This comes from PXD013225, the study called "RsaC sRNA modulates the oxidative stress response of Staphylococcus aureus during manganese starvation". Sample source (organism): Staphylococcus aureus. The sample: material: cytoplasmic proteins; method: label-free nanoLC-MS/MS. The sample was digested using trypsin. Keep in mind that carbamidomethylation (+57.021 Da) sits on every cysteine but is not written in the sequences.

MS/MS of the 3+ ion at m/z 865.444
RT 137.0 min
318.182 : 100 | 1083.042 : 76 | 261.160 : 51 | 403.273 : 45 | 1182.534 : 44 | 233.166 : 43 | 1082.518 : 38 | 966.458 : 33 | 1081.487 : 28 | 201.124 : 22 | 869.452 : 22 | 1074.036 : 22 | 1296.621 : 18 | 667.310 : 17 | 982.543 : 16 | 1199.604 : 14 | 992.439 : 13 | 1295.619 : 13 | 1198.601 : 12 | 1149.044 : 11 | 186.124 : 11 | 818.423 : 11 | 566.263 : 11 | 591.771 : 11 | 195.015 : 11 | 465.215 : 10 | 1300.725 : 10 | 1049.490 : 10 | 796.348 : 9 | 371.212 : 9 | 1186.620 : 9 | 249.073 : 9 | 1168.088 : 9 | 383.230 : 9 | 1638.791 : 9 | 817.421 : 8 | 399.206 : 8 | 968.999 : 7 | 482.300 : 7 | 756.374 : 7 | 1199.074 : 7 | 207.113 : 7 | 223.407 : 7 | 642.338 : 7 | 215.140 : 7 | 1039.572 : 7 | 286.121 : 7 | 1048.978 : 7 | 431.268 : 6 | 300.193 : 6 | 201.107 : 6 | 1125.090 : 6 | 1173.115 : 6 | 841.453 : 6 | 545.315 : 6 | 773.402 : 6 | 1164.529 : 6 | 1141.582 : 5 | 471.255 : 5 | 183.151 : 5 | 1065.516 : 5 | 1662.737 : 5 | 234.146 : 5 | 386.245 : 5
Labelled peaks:
y2 +SK 234.146
y4 +CA 465.215
y5 +T 566.263
y6 +T 667.310
y7 +E 796.348
y9 +GL 966.458
y10 +N[Deamidated] 1081.487
y11 +T 1182.534
y11^2 591.771
y12 +I 1295.619
b2 +LF 261.160
b3 +G 318.182
b4 +I 431.268
y11-18 1164.529
a2 233.166
a4 403.273
int IT 215.140
int PMG 286.121
int GIPM 399.206
int IKDN 471.255
y12 iso1 1296.621
Match: LFGIPMGIKDNIITN[Deamidated]GLETTCASK
Reliability: confident
Order not fixed by the main ion series: L1-F2, P5-I12, G16-L17, C21-A22, S23-K24